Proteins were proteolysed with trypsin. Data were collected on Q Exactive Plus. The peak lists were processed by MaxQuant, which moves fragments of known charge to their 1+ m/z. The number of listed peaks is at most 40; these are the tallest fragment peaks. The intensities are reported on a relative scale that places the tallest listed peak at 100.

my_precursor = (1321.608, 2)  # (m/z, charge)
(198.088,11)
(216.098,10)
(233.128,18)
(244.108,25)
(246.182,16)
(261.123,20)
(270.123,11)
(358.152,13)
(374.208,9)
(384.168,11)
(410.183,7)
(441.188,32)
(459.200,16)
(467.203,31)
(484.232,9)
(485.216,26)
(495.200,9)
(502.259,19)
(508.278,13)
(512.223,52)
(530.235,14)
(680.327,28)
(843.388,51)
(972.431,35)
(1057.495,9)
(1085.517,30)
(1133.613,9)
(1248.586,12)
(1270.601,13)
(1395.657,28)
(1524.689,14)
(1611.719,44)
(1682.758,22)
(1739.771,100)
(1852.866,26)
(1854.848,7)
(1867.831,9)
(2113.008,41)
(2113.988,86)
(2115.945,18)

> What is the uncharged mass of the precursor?
2641.201 Da, where the mass equals 2 times (m/z − 1.00728).

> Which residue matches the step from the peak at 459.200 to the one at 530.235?
Measured gap 71.035 versus residue mass 71.037: a match to alanine (A).

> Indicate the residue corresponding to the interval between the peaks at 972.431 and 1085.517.
Gap: 113.086 | Match: leucine or isoleucine (L/I) | Residue mass: 113.084

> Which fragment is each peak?
* 246.18 = y2 +VK
* 508.28 = y4 +FD
* 680.33 = y6 +GD
* 843.39 = y7 +Y
* 972.43 = y8 +E
* 1085.52 = y9 +L
* 1248.59 = y10 +Y
* 1395.66 = y11 +F
* 1524.69 = y12 +E
* 1611.72 = y13 +S
* 1682.76 = y14 +A
* 1739.77 = y15 +G
* 1852.87 = y16 +L
* 244.11 = b2 +GW
* 358.15 = b3 +N
* 459.20 = b4 +T
* 530.24 = b5 +A
* 441.19 = b4-18
* 512.22 = b5-18
* 198.09 = int NT-18
* 216.10 = int NT
* 233.13 = int PY-28
* 261.12 = int PY
* 374.21 = int PYL

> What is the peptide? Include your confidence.
GWNTAPYLGASEFYLEYGDFDVK (firm)

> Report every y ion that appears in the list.
y2, y4, y6, y7, y8, y9, y10, y11, y12, y13, y14, y15 and y16.

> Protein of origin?
Peptidase M1 membrane alanine aminopeptidase domain-containing protein (SAMN05444388_104142, A0A1M5MDU4), residues 232 to 254 (not unique: other genes encoding it, 1).